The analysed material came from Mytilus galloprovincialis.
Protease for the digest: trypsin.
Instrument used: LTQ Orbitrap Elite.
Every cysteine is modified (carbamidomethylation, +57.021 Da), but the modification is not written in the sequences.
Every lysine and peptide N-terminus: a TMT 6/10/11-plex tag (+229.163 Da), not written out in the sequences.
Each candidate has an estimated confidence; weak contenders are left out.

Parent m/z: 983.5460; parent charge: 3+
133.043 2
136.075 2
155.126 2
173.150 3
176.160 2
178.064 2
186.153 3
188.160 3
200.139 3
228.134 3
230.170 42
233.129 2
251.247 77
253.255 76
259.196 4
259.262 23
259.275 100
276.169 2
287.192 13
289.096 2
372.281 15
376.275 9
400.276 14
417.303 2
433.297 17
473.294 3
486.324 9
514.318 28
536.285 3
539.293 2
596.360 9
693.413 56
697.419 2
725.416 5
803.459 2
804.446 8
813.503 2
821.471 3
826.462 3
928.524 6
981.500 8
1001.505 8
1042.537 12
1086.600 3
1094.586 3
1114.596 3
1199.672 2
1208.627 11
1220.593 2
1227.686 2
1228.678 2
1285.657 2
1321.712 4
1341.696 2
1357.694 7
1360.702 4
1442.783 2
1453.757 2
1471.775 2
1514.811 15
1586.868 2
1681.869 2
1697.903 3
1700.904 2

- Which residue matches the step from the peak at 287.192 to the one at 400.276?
  Gap: 113.084 | Match: leucine or isoleucine (L/I) | Residue mass: 113.084

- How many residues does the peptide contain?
  20 residues.

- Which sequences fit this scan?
  GLNPNTTDKDLINLCQPYGK
Chance of being right: 99%

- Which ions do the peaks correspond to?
  imm C(cam): 133.043
imm Y: 136.075
tag ion: 230.170
a1: 259.196
b1: 287.192
a2: 372.281
y1: 376.275
b2: 400.276
y2: 433.297
a3: 486.324
b3: 514.318
y3: 596.360
y4: 693.413
a5: 697.419
b5: 725.416
y5-NH3: 804.446
y5: 821.471
b6: 826.462
y6: 981.500
b8: 1042.537
y7: 1094.586
y8: 1208.627
y9: 1321.712
b10: 1514.811

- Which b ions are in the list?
  b1, b2, b3, b5, b6, b8 and b10.

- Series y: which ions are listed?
  y1, y2, y3, y4, y5, y6, y7, y8 and y9.

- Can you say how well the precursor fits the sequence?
  Error in ppm: +3.9 (calculated m/z 983.5421).

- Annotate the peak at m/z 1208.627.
  Ion: y8. m/z: 1208.627. Corresponds to the last 8 residues (NLCQPYGK), charge 1+.